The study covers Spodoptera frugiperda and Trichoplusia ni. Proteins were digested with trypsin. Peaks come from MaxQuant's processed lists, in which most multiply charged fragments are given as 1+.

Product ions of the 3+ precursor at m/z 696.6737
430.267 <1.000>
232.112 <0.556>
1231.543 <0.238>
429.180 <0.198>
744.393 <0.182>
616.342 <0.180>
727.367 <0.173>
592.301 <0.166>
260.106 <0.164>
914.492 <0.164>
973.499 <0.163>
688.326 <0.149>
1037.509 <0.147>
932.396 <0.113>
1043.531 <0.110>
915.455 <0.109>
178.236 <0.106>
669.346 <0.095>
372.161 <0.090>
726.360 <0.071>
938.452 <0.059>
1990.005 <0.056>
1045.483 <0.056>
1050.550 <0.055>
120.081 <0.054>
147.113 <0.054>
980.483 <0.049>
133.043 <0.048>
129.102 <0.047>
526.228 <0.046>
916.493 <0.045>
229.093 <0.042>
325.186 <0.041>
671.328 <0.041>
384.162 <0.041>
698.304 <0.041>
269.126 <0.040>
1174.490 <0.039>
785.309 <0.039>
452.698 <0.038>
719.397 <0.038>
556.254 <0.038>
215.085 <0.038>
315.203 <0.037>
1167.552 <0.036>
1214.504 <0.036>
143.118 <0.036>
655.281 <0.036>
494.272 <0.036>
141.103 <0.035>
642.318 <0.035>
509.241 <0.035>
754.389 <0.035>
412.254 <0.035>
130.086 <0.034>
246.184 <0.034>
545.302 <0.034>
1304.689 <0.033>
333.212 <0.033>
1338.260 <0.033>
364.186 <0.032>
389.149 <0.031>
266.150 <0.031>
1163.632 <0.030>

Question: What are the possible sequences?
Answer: C[Carbamidomethyl]VETAHSFLEGLQADPSVK
ID confidence: almost certain

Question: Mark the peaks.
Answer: 120.081 Imm-F, 129.102 y1-H2O, 130.086 y1-NH3, 133.043 a1, 147.113 y1, 232.112 a2, 246.184 y2, 260.106 b2, 315.203 y3-H2O, 333.212 y3, 364.186 y7-NH3^2, 384.162 b7-H2O^2, 389.149 b3, 412.254 y4-H2O, 430.267 y4, 545.302 y5, 616.342 y6, 698.304 b6, 727.367 y7-NH3, 744.393 y7, 785.309 b7, 914.492 y9, 932.396 b8, 1043.531 y10, 1045.483 b9, 1231.543 b11

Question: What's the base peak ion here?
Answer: m/z 430.267: y4, the last 4 residues (PSVK), charge 1+.